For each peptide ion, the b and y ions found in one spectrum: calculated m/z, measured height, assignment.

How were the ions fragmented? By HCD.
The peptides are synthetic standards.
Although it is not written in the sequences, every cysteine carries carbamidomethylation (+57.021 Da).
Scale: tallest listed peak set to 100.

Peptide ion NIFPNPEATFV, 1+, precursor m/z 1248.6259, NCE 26
- 228.134 (6) b2
- 375.203 (10) b3
- 472.255 (2) b4
- 586.298 (6) b5
- 663.335 (62) y6
- 683.351 (2) b6
- 777.378 (3) y7
- 812.394 (10) b7
- 874.430 (100) y8
- 883.431 (15) b8
- 984.479 (18) b9
- 1021.499 (45) y9
- 1131.547 (15) b10

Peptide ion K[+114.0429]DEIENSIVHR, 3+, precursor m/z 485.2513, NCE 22
- 175.119 (15) y1
- 206.127 (6) y3++
- 262.669 (12) y4++
- 306.185 (19) y5++
- 312.178 (25) y2
- 358.172 (8) b2
- 363.206 (24) y6++
- 411.246 (100) y3
- 422.196 (6) b6++
- 427.728 (11) y7++
- 465.712 (14) b7++
- 487.215 (10) b3
- 524.330 (22) y4
- 548.791 (14) y9++
- 600.299 (22) b4
- 606.304 (13) y10++
- 611.362 (29) y5
- 640.318 (10) b10++
- 725.405 (23) y6
- 729.341 (26) b5
- 843.384 (22) b6
- 854.448 (9) y7
- 930.416 (30) b7

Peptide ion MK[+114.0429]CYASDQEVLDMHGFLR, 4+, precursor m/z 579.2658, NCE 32
- 175.119 (30) y1
- 288.203 (10) y2
- 315.180 (42) y5++
- 374.186 (11) b2
- 380.700 (42) y6++
- 435.271 (13) y3
- 438.213 (36) y7++
- 492.293 (86) y4
- 494.755 (81) y8++
- 534.216 (28) b3
- 544.289 (56) y9++
- 608.811 (35) y10++
- 629.352 (66) y5
- 672.840 (14) y11++
- 697.280 (29) b4
- 760.392 (62) y6
- 768.317 (33) b5
- 773.870 (27) y13++
- 855.349 (14) b6
- 875.419 (100) y7
- 988.503 (78) y8
- 1087.572 (34) y9

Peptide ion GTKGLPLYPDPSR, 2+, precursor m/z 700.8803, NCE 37
- 159.076 (3) b2
- 175.119 (23) y1
- 262.151 (2) y2
- 287.171 (3) b3
- 344.193 (16) b4
- 359.204 (100) y3
- 457.277 (7) b5
- 474.231 (2) y4
- 571.283 (11) y5
- 734.347 (5) y6
- 847.431 (4) y7
- 944.484 (61) y8
- 1057.568 (3) y9
- 1114.589 (10) y10

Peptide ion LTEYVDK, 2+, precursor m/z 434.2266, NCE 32
- 147.113 (30) y1
- 215.139 (26) b2
- 262.140 (100) y2
- 344.182 (1) b3
- 361.208 (49) y3
- 524.271 (49) y4
- 653.314 (49) y5
- 754.362 (71) y6

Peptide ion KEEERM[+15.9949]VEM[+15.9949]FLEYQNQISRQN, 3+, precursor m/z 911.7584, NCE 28
- 133.061 (51) y1
- 261.119 (18) y2
- 387.187 (9) b3
- 417.220 (34) y3
- 504.252 (100) y4
- 524.242 (16) b8++
- 575.784 (9) y9++
- 597.760 (34) b9++
- 617.337 (53) y5
- 671.294 (41) b10++
- 696.847 (18) y11++
- 727.836 (61) b11++
- 745.395 (32) y6
- 792.358 (76) b12++
- 859.438 (93) y7
- 873.889 (22) b13++
- 937.919 (9) b14++
- 987.497 (57) y8
- 1150.560 (46) y9
- 1279.603 (29) y10

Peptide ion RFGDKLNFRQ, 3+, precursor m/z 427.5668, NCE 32
- 147.076 (6) y1
- 303.178 (7) y2
- 304.177 (8) b2
- 359.206 (17) b6++
- 361.198 (12) b3
- 450.246 (35) y3
- 476.225 (79) b4
- 564.289 (100) y4
- 604.320 (53) b5
- 677.373 (29) y5

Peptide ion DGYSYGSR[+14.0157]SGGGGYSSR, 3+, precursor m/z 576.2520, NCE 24
- 173.056 (2) b2
- 336.119 (10) b3
- 423.151 (5) b4
- 499.244 (2) y10++
- 542.760 (5) y11++
- 571.271 (54) y12++
- 652.803 (47) y13++
- 683.311 (2) y7
- 696.319 (100) y14++
- 740.332 (1) y8
- 777.850 (7) y15++
- 827.364 (2) y9

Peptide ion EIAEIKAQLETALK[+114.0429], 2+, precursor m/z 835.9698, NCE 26
- 243.134 (7) b2
- 261.156 (100) y1
- 314.171 (6) b3
- 374.240 (51) y2
- 443.214 (18) b4
- 445.277 (18) y3
- 546.325 (19) y4
- 556.298 (11) b5
- 613.835 (5) b11++
- 649.354 (3) b12++
- 675.367 (7) y5
- 679.388 (4) y11++
- 684.393 (4) b6
- 714.906 (11) y12++
- 755.430 (9) b7
- 771.448 (3) y13++
- 788.451 (6) y6
- 883.488 (11) b8
- 916.510 (3) y7
- 987.547 (11) y8
- 996.572 (8) b9
- 1115.642 (14) y9
- 1125.615 (10) b10
- 1226.663 (8) b11
- 1228.726 (7) y10
- 1297.700 (17) b12
- 1357.769 (5) y11
- 1410.784 (20) b13
- 1428.806 (4) y12

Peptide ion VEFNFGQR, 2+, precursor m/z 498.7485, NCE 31
- 175.119 (8) y1
- 229.118 (36) b2
- 303.178 (2) y2
- 360.199 (18) y3
- 376.187 (4) b3
- 490.230 (3) b4
- 507.267 (21) y4
- 621.310 (32) y5
- 637.298 (2) b5
- 768.379 (100) y6
- 897.421 (30) y7

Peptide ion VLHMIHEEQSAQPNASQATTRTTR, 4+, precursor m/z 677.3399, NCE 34
- 175.119 (5) y1
- 213.160 (2) b2
- 350.219 (11) b3
- 366.205 (3) b6++
- 377.214 (2) y3
- 430.726 (2) b7++
- 435.229 (6) y12+++
- 467.757 (2) y8++
- 481.259 (6) b4
- 495.247 (6) b8++
- 511.273 (5) y9++
- 546.791 (8) y10++
- 559.277 (8) b9++
- 602.793 (4) b10++
- 603.813 (14) y11++
- 638.311 (2) b11++
- 652.339 (100) y12++
- 702.340 (2) b12++
- 705.005 (4) y19+++
- 716.369 (12) y13++
- 731.402 (3) b6
- 751.887 (12) y14++
- 786.380 (3) y21+++
- 795.403 (17) y15++
- 832.067 (7) y22+++
- 859.432 (9) y16++
- 860.445 (6) b7
- 923.954 (5) y17++
- 988.475 (6) y18++
- 989.487 (6) b8
- 1057.005 (3) y19++
- 1113.547 (4) y20++
- 1117.546 (3) b9
- 1275.615 (2) b11